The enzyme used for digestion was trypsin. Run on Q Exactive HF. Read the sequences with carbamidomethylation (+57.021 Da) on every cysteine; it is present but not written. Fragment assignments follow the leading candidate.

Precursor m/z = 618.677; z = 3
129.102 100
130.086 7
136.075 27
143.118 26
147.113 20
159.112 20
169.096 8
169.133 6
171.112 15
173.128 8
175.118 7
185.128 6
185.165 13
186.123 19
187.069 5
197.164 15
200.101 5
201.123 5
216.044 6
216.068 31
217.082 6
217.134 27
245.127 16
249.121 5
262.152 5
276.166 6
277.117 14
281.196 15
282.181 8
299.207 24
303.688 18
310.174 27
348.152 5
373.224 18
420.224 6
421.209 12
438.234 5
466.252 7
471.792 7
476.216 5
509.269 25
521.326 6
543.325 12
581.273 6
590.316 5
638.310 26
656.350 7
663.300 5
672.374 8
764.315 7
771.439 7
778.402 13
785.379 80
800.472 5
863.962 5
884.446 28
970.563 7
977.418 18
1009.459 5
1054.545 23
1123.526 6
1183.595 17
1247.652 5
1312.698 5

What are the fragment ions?
147.11 [y_1], 310.17 [y_2], 438.23 [y_3], 509.27 [y_4], 638.31 [y_5], 785.38 [y_6], 884.45 [y_7], 1054.55 [y_9], 1183.60 [y_10], 656.35 [y_11++], 778.40 [y_13++], 186.12 [b_2], 299.21 [b_3], 543.33 [b_5], 800.47 [b_7], 970.56 [b_9], 129.10 [y_1-H2O], 130.09 [y_1-NH3], 420.22 [y_3-H2O], 421.21 [y_3-NH3], 169.10 [b_2-NH3], 281.20 [b_3-H2O], 282.18 [b_3-NH3], 143.12 [GL-CO internal], 171.11 [GL internal], 187.07 [EG internal], 200.10 [AQ internal], 217.13 [PF-CO internal], 245.13 [PF internal], 249.12 [FE-CO internal], 277.12 [FE internal], 348.15 [FEA internal], 373.22 [PFK internal], 136.08 [Y immonium]

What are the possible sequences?
KGLPFKEGLVFEAQYK
Assignment confidence: 99%

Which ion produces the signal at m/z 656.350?
At m/z 656.350: y_11++, corresponding to the last 11 residues (KEGLVFEAQYK), charge 2+.

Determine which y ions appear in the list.
y1, y2, y3, y4, y5, y6, y7, y9, y10, y11 and y13.

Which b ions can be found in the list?
b2, b3, b5, b7 and b9.